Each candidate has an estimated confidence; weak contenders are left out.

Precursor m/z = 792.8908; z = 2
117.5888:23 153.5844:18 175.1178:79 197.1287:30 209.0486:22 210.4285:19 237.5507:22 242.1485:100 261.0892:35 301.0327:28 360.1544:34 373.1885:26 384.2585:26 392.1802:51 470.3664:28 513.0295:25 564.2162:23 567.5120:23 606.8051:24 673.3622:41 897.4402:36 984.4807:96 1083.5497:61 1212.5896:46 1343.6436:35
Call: AAVMEVSSHALAQDR
Confidence: 99%
Calculated monoisotopic mass: 1583.7726 Da | Error: -3.5 ppm | Intensity explained: 57% | Source protein: UDP-N-acetylmuramoyl-L-alanyl-D-glutamate--2,6-diaminopimelate ligase (murE, A0A0K2G7X0) | Position in protein: 176-190 | Protein's organism: Nitrospira moscoviensis | Measured neutral mass: 1583.767 Da | Order not shown by the fragments: A1-V3, S7-H9, A10-D14
Fragment assignments: 175.1178 is y(1) | 242.1485 is b(3) | 261.0892 is int. ME | 360.1544 is int. VME | 373.1885 is b(4) | 606.8051 is y(11)^2 | 673.3622 is y(6) | 984.4807 is y(9) | 1083.5497 is y(10) | 1212.5896 is y(11)

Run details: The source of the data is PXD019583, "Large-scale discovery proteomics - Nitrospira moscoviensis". The sample was prepared from Nitrospira moscoviensis. The sample: run type: fraction series; strain: M-1; genome: NZ_CP011801.1; material: cells; medium: NOB mineral salts medium with nitrite; setting: membrane bioreactor, steady state; extract: soluble protein fraction, high pH reversed-phase fractionated; fraction: high pH fraction 8. Digestion was done with trypsin. Acquisition instrument: Q Exactive.